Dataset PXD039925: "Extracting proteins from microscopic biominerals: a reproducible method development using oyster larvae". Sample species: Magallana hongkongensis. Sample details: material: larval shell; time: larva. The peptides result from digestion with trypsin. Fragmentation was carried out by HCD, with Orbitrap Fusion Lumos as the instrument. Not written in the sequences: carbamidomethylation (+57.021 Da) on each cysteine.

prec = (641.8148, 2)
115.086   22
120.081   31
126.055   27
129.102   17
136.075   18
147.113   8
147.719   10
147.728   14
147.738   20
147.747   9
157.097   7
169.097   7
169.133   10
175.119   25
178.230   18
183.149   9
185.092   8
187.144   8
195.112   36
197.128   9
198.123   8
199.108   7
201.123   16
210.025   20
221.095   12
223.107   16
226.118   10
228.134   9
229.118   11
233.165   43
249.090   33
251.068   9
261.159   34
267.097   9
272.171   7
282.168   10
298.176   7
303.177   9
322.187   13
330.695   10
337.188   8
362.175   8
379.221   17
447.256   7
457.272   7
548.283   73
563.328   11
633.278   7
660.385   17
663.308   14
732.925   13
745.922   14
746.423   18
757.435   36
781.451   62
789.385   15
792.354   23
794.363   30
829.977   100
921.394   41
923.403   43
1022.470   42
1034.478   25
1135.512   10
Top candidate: FLVEYNMNPR 0.99
Modified residues: none | Molecular formula: C58H87N15O16S | Calculated mass: 1281.6176 Da | Precursor error: -2.0 ppm | Share of listed intensity explained: 22% | Bonds covered: 5 of 9 | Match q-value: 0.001 | Residues whose order the peaks leave open: F1-L2, Y5-N8
Peak assignments: 175.12 [y1 +R], 272.17 [y2 +P], 794.36 [y6], 923.40 [y7 +E], 1022.47 [y8 +V], 261.16 [b2 +FL], 233.17 [a2], 120.08 [imm F], 136.08 [imm Y]